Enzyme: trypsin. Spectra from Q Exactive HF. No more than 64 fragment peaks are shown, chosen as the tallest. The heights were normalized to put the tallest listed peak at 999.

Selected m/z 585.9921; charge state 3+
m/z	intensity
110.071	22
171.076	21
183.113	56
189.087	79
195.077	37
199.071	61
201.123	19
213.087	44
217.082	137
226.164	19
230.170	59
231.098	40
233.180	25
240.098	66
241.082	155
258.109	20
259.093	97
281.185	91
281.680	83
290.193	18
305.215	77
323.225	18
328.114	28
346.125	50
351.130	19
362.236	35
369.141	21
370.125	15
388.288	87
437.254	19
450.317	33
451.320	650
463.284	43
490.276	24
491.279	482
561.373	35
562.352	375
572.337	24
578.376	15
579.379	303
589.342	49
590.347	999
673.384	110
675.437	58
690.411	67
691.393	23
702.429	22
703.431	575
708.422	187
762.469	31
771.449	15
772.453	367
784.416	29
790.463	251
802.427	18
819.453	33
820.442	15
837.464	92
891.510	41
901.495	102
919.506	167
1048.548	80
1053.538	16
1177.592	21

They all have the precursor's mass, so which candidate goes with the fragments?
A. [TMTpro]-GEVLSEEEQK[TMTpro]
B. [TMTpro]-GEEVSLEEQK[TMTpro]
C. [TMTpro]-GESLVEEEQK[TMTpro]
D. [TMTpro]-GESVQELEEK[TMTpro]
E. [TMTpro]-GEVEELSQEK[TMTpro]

The answer is [TMTpro]-GEVLSEEEQK[TMTpro], option A.

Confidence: very strong
Fragment assignments:
| m/z | ion |
|---|---|
| 451.320 | y1 +K[TMTpro] |
| 226.164 | y1^2 |
| 579.379 | y2 +Q |
| 290.193 | y2^2 |
| 708.422 | y3 +E |
| 837.464 | y4 +E |
| 1053.538 | y6 +SE |
| 362.236 | b1 +[TMTpro]-G |
| 491.279 | b2 +E |
| 590.347 | b3 +V |
| 703.431 | b4 +L |
| 790.463 | b5 +S |
| 919.506 | b6 +E |
| 1048.548 | b7 +E |
| 1177.592 | b8 +E |
| 281.680 | y2-NH3^2 |
| 690.411 | y3-H2O |
| 691.393 | y3-NH3 |
| 819.453 | y4-H2O |
| 820.442 | y4-NH3 |
| 572.337 | b3-H2O |
| 772.453 | b5-H2O |
| 901.495 | b6-H2O |
| 463.284 | a2 |
| 562.352 | a3 |
| 675.437 | a4 |
| 762.469 | a5 |
| 891.510 | a6 |
| 183.113 | internal LS-H2O |
| 189.087 | internal SE-CO |
| 199.071 | internal SE-H2O |
| 201.123 | internal LS |
| 217.082 | internal SE |
| 231.098 | internal EE-CO |
| 240.098 | internal EQ-H2O |
| 241.082 | internal EE-H2O |
| 258.109 | internal EQ |
| 259.093 | internal EE |
| 328.114 | internal SEE-H2O |
| 346.125 | internal SEE |
| 305.215 | whole tag |